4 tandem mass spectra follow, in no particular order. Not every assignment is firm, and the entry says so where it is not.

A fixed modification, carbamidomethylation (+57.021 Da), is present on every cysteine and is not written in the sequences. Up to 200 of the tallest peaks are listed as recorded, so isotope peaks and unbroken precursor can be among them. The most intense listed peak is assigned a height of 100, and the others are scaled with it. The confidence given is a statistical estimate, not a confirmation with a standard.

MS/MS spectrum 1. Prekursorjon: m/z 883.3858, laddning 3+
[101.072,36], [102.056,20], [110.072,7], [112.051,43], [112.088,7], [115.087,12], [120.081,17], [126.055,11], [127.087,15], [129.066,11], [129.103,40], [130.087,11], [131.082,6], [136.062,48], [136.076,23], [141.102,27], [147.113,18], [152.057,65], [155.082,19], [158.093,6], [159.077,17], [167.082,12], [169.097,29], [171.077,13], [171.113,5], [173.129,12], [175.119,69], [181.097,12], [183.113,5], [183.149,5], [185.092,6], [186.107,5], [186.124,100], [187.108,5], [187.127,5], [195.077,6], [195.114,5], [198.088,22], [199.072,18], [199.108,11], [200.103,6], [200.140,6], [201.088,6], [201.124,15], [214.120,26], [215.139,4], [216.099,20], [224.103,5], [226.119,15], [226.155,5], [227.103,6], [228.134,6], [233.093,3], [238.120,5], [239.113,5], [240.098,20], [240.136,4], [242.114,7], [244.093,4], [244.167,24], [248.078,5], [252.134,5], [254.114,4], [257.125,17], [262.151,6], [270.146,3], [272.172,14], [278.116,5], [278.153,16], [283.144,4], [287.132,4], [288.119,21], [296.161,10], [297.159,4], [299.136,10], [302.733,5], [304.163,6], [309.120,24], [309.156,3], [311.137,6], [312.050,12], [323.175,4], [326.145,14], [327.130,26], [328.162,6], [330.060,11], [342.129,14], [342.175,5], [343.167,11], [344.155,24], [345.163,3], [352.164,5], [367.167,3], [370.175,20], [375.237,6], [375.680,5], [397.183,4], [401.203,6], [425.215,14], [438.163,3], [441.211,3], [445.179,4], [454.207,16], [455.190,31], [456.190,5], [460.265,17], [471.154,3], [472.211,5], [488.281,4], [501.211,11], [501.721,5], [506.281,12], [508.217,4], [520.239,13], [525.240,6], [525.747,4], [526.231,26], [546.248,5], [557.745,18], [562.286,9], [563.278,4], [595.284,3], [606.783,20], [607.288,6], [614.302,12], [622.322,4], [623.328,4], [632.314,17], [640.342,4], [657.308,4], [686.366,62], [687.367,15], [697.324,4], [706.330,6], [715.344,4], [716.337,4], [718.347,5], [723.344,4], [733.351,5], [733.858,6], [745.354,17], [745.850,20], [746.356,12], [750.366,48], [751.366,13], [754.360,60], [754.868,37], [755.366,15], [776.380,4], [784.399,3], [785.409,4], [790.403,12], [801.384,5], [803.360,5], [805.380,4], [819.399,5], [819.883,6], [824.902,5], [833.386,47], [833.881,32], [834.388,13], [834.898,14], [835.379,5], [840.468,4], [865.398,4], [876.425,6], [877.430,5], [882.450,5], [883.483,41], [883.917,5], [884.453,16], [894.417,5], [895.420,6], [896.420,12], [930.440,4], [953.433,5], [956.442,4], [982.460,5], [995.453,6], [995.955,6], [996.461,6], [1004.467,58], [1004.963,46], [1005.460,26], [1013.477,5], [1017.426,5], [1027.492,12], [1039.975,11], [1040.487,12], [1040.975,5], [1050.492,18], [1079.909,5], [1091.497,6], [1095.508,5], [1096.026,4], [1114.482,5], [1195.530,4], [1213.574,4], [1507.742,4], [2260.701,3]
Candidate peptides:
- QSQQAPGSGAMPPTPIGS(+79.97)EDGDRER, likely
- QSQQAPGSGAMPPT(+79.97)PIGSEDGDRER, long shot
Annotation (best match):
y1 175.119
y14-H3PO4^2 754.360
y20-H3PO4^2 1004.467
y20-H3PO4^2 13C 1004.963
y14-H3PO4^2 13C 754.868
a1 101.072
b4-NH3 455.190
b3-NH3 327.130
b5-NH3 526.231
y20-H3PO4^2 13C2 1005.460
b3 344.155
b2-H2O 198.088
internal PGSGA 370.175
b2 216.099
y11-H3PO4^2 606.783
E immonium 102.056
b2-NH3 199.072
y5 632.314
y3 460.265
b4-H2O 454.207
internal PPT-H2O 278.153
internal APG 226.119
y14-H3PO4^2 13C2 755.366
b3-H2O 326.145
internal QQAP 425.215
y5-H2O 614.302
internal PGSGAM 501.211
internal PPT 296.161
internal PGSG 299.136
internal PGS 242.114
R-NH3 immonium 112.088
y1-NH3 158.093
b5-H2O 525.240
y2 304.163
internal QQA 328.162
y15-H3PO4^2 819.883
y11-H3PO4^2 13C 607.288
b4-NH3 13C 456.190
internal PGS-H2O 224.103
y14^2 803.360
y9-H3PO4^2 501.721
b10-H2O 894.417
y12-H3PO4^2 657.308
b7 697.324
internal QAP 297.159

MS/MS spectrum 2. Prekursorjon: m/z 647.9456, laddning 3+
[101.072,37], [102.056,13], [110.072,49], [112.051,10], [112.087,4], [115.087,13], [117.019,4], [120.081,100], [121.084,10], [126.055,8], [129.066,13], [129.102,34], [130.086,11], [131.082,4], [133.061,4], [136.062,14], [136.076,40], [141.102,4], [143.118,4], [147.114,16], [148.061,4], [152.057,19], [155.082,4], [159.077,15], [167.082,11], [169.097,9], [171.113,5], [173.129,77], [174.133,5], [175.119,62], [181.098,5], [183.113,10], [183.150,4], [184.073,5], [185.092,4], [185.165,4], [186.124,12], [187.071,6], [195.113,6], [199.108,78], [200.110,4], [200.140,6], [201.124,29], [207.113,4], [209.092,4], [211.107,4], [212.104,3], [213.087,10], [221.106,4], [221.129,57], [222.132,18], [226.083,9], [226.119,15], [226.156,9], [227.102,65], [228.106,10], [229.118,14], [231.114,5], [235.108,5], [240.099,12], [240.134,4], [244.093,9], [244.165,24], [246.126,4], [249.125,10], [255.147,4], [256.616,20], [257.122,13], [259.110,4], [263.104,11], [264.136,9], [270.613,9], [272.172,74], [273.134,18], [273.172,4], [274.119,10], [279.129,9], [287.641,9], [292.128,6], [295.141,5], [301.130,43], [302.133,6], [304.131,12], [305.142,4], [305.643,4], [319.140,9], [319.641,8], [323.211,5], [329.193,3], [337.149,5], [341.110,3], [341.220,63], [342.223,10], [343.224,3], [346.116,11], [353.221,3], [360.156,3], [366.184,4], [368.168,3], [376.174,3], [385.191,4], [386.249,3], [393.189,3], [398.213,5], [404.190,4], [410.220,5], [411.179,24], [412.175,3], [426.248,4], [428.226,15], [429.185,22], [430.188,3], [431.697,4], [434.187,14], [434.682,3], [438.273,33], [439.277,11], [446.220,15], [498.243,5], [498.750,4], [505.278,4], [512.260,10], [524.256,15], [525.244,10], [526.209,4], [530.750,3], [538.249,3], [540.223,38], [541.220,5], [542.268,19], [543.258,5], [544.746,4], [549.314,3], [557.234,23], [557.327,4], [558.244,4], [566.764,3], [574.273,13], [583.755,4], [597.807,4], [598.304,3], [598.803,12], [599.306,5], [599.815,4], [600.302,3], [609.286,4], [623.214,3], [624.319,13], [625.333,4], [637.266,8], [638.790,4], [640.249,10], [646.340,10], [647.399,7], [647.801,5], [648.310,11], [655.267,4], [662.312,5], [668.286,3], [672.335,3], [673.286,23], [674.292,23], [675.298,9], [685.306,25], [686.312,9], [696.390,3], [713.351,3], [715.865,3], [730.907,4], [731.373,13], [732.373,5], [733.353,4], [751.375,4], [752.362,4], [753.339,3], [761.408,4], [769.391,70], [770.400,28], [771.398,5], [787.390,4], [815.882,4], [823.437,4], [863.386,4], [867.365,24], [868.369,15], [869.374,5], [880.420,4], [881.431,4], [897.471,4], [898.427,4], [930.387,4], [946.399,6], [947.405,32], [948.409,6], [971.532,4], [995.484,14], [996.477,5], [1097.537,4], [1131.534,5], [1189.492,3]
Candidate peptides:
- HYQQQFDQNLNSS(+79.97)PR, likely
- HYQQQFDQNLNS(+79.97)SPR, long shot
Annotation (best match):
F immonium 120.081
y2 272.172
y7-H3PO4 769.391
y1 175.119
H immonium 110.072
b2 301.130
Y immonium 136.076
b4-NH3 540.223
Q immonium 101.072
b7 947.405
y7-H3PO4 13C 770.400
b5 685.306
b3-H2O 411.179
y7 867.365
b3 429.185
y5-H3PO4 542.268
a2 273.134
y7 13C 868.369
y4-H3PO4 428.226
y7^2 434.187
F immonium 13C 121.084
y5 640.249
b4^2 279.129
b5 13C 686.312
b4-NH3^2 270.613
b2 13C 302.133
b7 13C 948.409
y7-H3PO4 13C2 771.398
y7 13C2 869.374
internal QQF 404.190
R-NH3 immonium 112.087
y8-H3PO4 897.471
y2-NH3 255.147
y4 526.209
b7-NH3 930.387
b3 13C 430.188
y6 753.339
y5-NH3 623.214
y6-H2O^2 368.168
b5-NH3 668.286
b9 1189.492

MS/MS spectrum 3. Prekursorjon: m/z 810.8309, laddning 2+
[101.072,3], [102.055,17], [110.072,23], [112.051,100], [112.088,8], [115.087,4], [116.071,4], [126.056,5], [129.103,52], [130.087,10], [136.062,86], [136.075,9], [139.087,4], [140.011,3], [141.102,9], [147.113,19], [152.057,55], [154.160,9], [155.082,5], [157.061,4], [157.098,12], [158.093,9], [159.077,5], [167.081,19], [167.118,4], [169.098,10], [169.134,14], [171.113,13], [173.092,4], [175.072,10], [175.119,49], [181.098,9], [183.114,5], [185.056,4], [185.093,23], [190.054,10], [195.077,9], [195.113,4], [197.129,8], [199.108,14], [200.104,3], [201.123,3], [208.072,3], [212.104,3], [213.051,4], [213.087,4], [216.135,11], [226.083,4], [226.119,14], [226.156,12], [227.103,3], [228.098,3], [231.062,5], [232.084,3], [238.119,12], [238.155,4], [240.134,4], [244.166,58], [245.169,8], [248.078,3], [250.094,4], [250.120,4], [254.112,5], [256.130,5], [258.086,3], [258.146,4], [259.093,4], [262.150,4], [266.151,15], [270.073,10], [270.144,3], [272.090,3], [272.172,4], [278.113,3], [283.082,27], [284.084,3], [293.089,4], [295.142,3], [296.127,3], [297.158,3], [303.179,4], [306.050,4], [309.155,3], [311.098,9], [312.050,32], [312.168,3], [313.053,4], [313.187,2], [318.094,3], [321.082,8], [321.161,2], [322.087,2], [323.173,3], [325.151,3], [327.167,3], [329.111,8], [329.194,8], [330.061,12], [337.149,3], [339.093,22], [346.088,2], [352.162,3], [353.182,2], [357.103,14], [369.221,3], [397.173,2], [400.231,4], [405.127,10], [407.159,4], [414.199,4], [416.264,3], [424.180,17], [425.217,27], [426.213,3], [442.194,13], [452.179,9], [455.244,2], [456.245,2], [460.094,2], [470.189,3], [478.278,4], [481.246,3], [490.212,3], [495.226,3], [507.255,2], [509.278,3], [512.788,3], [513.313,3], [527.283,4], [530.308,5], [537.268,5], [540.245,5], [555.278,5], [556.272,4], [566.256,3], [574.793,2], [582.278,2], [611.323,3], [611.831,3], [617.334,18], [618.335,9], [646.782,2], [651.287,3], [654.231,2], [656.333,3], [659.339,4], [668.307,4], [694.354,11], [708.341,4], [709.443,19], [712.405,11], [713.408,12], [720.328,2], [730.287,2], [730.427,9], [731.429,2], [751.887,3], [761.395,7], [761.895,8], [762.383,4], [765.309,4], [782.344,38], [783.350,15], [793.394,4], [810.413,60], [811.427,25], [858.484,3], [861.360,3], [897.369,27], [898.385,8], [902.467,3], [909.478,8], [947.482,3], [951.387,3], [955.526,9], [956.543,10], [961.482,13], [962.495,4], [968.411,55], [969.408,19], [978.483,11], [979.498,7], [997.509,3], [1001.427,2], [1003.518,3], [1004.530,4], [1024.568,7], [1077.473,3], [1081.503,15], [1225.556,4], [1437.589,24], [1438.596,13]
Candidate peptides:
- LS(+79.97)DGSIADNQDYSR, very likely
- LSDGS(+79.97)IADNQDYSR, long shot
Annotation (best match):
y8 968.411
y1 175.119
y6 782.344
y7 897.369
y3 425.217
y8 13C 969.408
y6 13C 783.350
y9 1081.503
b5-H3PO4 442.194
Y immonium 136.075
y1-NH3 158.093
R-NH3 immonium 112.088
y4 540.245
b2-H3PO4 183.114
b6-H3PO4 555.278
y2 262.150
y5 668.307
y11 1225.556
y6-NH3 765.309
Q immonium 101.072
y8-NH3 951.387
y5-NH3 651.287

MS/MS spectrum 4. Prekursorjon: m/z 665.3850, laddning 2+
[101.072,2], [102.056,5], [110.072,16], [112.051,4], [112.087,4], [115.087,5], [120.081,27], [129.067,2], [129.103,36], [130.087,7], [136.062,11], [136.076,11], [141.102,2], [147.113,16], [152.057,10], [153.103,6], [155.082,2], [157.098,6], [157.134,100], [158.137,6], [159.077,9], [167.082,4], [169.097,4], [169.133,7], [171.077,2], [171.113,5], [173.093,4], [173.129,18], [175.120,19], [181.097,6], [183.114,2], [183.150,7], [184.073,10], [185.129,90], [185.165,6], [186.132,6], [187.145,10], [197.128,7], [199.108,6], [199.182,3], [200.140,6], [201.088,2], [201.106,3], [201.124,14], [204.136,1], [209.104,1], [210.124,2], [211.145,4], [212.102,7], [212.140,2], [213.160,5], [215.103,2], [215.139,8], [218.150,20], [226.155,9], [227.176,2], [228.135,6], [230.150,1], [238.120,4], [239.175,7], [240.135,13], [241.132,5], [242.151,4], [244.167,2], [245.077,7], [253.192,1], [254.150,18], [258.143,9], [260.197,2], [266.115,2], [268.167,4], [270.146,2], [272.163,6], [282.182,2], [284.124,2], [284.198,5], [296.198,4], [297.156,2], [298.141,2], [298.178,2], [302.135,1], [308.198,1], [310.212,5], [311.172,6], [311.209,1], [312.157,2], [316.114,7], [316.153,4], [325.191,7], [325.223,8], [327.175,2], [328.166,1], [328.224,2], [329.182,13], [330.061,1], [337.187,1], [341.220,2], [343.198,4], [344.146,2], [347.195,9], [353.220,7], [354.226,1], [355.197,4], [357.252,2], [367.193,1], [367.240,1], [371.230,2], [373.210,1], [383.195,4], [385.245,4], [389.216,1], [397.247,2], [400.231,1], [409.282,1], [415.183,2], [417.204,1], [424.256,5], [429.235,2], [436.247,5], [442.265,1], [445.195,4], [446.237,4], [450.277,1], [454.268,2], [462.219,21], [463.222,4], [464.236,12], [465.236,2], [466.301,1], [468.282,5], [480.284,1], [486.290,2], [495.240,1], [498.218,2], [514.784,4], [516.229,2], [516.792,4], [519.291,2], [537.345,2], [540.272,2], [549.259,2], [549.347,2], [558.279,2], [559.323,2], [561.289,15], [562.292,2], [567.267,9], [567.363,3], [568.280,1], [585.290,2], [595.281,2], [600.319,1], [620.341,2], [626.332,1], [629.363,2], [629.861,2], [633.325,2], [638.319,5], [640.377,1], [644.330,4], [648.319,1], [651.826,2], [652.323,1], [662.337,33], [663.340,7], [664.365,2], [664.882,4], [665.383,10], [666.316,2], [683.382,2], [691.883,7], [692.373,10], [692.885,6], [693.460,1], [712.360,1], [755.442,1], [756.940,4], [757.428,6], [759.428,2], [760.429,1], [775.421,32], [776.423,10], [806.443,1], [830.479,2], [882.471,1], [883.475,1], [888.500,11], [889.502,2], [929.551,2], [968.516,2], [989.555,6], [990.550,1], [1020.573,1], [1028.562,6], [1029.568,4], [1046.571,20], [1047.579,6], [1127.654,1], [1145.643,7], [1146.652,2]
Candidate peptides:
- ALVGTILTVDEAK, near certain
Annotation:
a2 157.134
b2 185.129
y1-H2O 129.103
y6 662.337
y7 775.421
y4 462.219
y10 1046.571
y2 218.150
internal GTI-H2O 254.150
y1 147.113
y5 561.289
y2-NH3 201.124
internal VGT-H2O 240.135
y3-H2O 329.182
y8 888.500
precursor^2 665.383
y7 13C 776.423
internal TI-CO 187.145
y3 347.195
internal VGT 258.143
internal GT 159.077
internal TI 215.139
internal TI-H2O 197.128
y1-NH3 130.087
y11 1145.643
y6 13C 663.340
internal DEA 316.114
internal DE 245.077
y10 13C 1047.579
internal LV-CO 185.165
y9 989.555
internal GTI 272.163
y2-H2O 200.140
internal VG 157.098
y10-H2O 1028.562
b2 13C 186.132
a2 13C 158.137
internal LV 213.160
b5-H2O 424.256
b3 284.198
internal TIL-H2O 310.212
y8-NH3^2 436.247
E immonium 102.056
internal EA-CO 173.093
internal TVD 316.153
y4-NH3 445.195
y10-H2O^2 514.784
y6-H2O 644.330
internal GTIL 385.245
y10-H2O 13C 1029.568
y4 13C 463.222
internal IL-CO 199.182
internal EA 201.088
internal TIL 328.224
internal IL 227.176
internal TVD-H2O 298.141
y8 13C 889.502
internal VD 215.103
internal LTVD 429.235
b4 341.220
b6-H2O 537.345
y5 13C 562.292
internal LVGT 371.230
internal VDE 344.146
y11 13C 1146.652
internal VDEA 415.183
y9 13C 990.550
b5 442.265

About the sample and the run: Sample species: Neurospora crassa. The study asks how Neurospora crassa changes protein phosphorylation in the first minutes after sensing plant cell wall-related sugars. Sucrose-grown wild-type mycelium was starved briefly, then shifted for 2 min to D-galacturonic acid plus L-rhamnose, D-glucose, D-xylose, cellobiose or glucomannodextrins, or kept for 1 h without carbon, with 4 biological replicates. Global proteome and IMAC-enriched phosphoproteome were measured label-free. The protease here was trypsin. Spectra were acquired on Q Exactive.